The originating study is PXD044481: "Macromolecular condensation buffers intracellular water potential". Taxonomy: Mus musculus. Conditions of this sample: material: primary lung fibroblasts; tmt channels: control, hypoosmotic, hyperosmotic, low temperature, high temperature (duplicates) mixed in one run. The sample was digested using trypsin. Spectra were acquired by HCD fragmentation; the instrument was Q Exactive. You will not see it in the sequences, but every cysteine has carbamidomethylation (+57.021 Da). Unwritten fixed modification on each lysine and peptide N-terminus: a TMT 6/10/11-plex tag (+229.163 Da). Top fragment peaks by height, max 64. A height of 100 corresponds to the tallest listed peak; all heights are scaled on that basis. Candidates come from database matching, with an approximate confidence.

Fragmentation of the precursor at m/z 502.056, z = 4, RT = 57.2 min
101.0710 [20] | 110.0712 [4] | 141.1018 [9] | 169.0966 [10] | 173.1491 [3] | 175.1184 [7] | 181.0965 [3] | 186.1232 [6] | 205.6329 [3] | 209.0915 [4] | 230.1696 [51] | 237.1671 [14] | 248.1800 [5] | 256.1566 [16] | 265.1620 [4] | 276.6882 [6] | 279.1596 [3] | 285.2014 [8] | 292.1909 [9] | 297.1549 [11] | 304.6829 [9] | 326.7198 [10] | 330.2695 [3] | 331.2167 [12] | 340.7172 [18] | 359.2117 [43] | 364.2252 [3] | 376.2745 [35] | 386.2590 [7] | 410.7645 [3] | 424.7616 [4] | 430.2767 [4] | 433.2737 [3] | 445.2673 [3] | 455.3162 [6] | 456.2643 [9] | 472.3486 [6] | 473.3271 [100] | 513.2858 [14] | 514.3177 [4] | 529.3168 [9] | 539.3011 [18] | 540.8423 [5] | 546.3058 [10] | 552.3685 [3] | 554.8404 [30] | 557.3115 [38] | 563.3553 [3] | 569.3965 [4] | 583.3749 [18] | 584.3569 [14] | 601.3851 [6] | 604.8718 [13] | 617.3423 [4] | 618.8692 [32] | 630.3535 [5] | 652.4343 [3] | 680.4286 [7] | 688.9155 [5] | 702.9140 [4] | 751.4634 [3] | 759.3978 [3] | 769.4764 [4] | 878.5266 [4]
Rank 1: EPTPPKQPAQPK
Probability correct: 99%
Other contenders: none
Chemical formula: C83[13C]12H156N19[15N]3O24; Monoisotopic mass: 2004.1976 Da; Bonds covered: 8 of 11; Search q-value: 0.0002; Protein: Prosaposin (Psap, Q61207); Protein's organism: Mus musculus; Residues the ladder does not order: P4-K6, P8-A9
Fragment annotation: 101.0710 is immonium Q | 141.1018 is int PA-CO | 169.0966 is int PA | 230.1696 is intact tag | 237.1671 is y2 2+ | 297.1549 is int QPA | 331.2167 is a1 | 359.2117 is b1 | 376.2745 is y1 | 455.3162 is y2-H2O | 456.2643 is b2 | 473.3271 is y2 | 529.3168 is a3 | 539.3011 is b3-H2O | 552.3685 is int PPK | 554.8404 is b6 2+ | 557.3115 is b3 | 583.3749 is y3-H2O | 584.3569 is y3-NH3 | 601.3851 is y3 | 618.8692 is b7 2+ | 680.4286 is int PPKQ | 702.9140 is b9 2+ | 751.4634 is int PKQPA | 769.4764 is y5 | 878.5266 is int PTPPKQ